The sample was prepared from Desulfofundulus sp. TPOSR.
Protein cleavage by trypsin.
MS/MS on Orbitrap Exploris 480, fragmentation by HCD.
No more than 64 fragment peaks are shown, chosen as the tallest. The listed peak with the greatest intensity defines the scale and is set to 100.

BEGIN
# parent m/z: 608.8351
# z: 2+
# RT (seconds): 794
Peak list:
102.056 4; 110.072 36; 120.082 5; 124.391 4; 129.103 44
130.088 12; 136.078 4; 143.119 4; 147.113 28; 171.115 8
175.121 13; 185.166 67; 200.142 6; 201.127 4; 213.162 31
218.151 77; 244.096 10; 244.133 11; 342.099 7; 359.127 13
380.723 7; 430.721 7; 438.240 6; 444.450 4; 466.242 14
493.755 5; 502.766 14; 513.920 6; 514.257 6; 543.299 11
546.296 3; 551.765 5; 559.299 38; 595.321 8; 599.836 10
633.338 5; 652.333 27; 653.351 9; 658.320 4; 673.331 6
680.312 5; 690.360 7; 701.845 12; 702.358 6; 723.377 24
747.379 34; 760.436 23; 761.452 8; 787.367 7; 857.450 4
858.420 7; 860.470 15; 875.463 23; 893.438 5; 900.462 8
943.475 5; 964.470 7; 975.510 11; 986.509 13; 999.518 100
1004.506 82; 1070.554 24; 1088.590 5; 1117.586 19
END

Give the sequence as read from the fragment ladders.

Precursor neutral mass is 1215.656 Da (m/z 608.8351, charge state 2+).

Reading the y ions from the C-terminus, with water plus a proton (19.018) as the start:
y1 147.113: +128.095 = K
y2 218.151: +71.038 = A
y? 760.436: +542.285 = residues not identified by this step
y? 875.463: +115.027 = D
y? 1004.506: +129.043 = E
y? 1117.586: +113.080 = L/I
Between the last y ion and the whole peptide (MH+): 99.08 = V

Starting from a proton (1.007), the b series reads from the N-terminus:
b2 213.162: +212.155 = a gap consistent with L/I + V
b? 514.257: +301.095 = a gap consistent with D + W
b? 999.518: +485.261 = residues not identified by this step
b? 1070.554: +71.036 = A
Remainder from the last b ion to MH+ minus water: 128.10 = K

Between the cleavages of b 514.257 and y 760.436, by the precursor mass: 57.02 = G

Together the steps give VLEDG<485.261>AK, with each open stretch written as its mass. Leu and Ile weigh the same, so both are written L.

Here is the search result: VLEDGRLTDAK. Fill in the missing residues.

485.261 Da is RLTD, whose residues add up to 485.260.
Total: 1215.646 Da calculated, 1215.656 Da from the precursor.

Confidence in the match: 99%
Fragment ions:
999.518  b9
1004.506  y9
218.151  y2
185.166  a2
129.103  y1-18
559.299  y10^2
213.162  b2
147.113  y1
1070.554  b10
760.436  y7
875.463  y8
1117.586  y10
130.088  y1-17
380.723  y7^2
438.240  y8^2
514.257  b5
200.142  y2-18
493.755  y9-18^2
857.450  y8-18
102.056  immonium E
201.127  y2-17